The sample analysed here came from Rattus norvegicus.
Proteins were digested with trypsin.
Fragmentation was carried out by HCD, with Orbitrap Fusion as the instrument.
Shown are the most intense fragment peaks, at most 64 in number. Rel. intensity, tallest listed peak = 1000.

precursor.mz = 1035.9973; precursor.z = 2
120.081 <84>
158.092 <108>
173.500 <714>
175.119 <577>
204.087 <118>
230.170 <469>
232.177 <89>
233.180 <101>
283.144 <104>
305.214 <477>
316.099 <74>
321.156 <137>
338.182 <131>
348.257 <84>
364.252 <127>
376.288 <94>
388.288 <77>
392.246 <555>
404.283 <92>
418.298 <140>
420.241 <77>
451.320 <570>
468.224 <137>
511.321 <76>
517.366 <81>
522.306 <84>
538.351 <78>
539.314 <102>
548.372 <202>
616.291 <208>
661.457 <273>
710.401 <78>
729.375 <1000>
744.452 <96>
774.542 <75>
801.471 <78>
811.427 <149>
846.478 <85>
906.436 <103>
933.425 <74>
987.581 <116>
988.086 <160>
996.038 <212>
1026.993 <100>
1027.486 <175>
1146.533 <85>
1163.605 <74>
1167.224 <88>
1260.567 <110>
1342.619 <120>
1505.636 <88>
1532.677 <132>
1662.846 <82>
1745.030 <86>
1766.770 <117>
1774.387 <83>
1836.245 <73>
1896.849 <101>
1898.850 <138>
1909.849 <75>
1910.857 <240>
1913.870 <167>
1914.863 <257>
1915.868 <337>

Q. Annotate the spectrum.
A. 175.12: y1 +R, 338.18: y2 +Y, 616.29: y4 +MF, 729.38: y5 +I, 1146.53: y9, 1260.57: y10 +N, 1532.68: y13 +GSQ, 392.25: b1 +(+304.21)-S, 539.31: b2 +F, 811.43: b5 +GSQ, 1342.62: b10, 158.09: y1-NH3, 321.16: y2-NH3, 468.22: y3-NH3, 364.25: a1, 511.32: a2, 1026.99: prec-H2O²⁺, 1027.49: prec-NH3²⁺, 120.08: immonium F, 305.21: cleaved tag

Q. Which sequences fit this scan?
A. (+304.21)-SFGSQNSNTDIMFYR (99%)